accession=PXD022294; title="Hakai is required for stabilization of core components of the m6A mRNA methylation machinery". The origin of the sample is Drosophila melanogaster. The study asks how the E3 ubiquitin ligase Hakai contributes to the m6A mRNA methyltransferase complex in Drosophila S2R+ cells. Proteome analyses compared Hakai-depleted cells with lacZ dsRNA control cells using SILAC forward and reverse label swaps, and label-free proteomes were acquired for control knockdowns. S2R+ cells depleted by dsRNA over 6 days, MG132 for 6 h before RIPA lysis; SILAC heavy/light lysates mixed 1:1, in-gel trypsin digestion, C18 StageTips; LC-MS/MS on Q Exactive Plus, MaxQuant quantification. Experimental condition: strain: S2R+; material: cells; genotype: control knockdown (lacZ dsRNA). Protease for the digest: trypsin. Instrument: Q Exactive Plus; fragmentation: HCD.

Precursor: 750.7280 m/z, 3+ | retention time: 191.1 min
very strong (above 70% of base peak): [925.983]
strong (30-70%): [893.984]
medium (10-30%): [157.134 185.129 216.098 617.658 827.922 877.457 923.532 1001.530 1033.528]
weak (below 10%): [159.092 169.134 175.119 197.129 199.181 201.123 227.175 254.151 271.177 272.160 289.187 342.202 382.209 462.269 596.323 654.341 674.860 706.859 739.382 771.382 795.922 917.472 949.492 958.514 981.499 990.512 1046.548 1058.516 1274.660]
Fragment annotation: {"175.119": "y1", "706.859": "y11++", "771.382": "y12++", "827.922": "y13++", "877.457": "y14++", "925.983": "y15++", "1033.528": "y17++", "185.129": "b2", "272.160": "b3", "674.860": "y11-CH4SO++", "739.382": "y12-CH4SO++", "795.922": "y13-CH4SO++", "893.984": "y15-CH4SO++", "917.472": "y15-NH3++", "981.499": "y16-NH3++", "1001.530": "y17-CH4SO++", "254.151": "b3-H2O", "382.209": "b4-H2O", "157.134": "a2", "169.134": "internal PV-CO", "197.129": "internal PV", "201.123": "internal LS", "216.098": "internal SQ", "342.202": "internal VLE"}
Possible sequences:
  ALSQPVLENGLM[Oxidation]VQEFFRR | 0.90
Elemental formula: C100H160N28O29S
Matched intensity: 79%
Cleavages seen: 8 of 18
Protein match: RNA-binding protein 4F (Rnp4F, Q9W4D2)
Protein positions: 584-602
Protein's organism: Drosophila melanogaster
Neutral mass: 2249.162 Da